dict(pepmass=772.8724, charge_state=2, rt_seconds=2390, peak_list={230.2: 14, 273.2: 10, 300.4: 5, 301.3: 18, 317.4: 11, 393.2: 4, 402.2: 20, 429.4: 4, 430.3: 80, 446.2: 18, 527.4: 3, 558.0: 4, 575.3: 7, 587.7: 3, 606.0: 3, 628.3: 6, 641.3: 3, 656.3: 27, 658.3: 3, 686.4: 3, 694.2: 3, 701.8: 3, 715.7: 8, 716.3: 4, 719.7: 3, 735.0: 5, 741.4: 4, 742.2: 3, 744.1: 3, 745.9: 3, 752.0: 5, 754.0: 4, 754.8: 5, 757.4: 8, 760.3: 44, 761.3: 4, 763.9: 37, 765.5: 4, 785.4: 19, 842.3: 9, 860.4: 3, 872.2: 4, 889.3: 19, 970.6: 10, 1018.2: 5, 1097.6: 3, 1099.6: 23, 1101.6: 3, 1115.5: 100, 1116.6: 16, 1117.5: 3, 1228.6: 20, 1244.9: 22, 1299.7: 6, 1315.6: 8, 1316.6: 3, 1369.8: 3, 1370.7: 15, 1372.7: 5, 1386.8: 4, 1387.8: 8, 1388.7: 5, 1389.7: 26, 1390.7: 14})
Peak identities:
- 273.2: a1
- 301.3: b1
- 317.4: y3
- 402.2: a2
- 430.3: b2
- 446.2: y4
- 527.4: b3
- 575.3: y5
- 628.3: a4
- 656.3: b4
- 686.4: y6-NH3
- 757.4: a5
- 760.3: y7
- 761.3: y7 iso1
- 763.9: precursor-H2O++
- 785.4: b5
- 842.3: b6
- 889.3: y8
- 970.6: b7
- 1097.6: y10-H2O
- 1099.6: b8
- 1115.5: y10
- 1116.6: y10 iso1
- 1228.6: b9
- 1299.7: b10
- 1370.7: b11
Candidate: (tmt)-AEPEEGQEEAAR (confidence 99%)
Calculated monoisotopic mass: 1543.7317 Da
Explained intensity: 71%
From protein: Tubulin gamma chain (PAPYR_7514, A0ABQ8UFI4)
Location: 724-735
Organism: Paratrimastix pyriformis
Precursor neutral mass: 1543.730 Da

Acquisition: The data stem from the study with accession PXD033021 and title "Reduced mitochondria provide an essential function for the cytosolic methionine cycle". Sample organism: Paratrimastix pyriformis. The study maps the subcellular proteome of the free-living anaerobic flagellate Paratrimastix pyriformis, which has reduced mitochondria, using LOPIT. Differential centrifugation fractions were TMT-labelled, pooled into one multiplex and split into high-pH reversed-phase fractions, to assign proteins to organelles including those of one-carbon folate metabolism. Sample details: material: cells; tmt channels: differential centrifugation subcellular fractions (LOPIT). The peptides come from proteins digested with trypsin. Precursors were fragmented using CID; instrument: Orbitrap Fusion. Fragment m/z values are accurate only to about 0.5.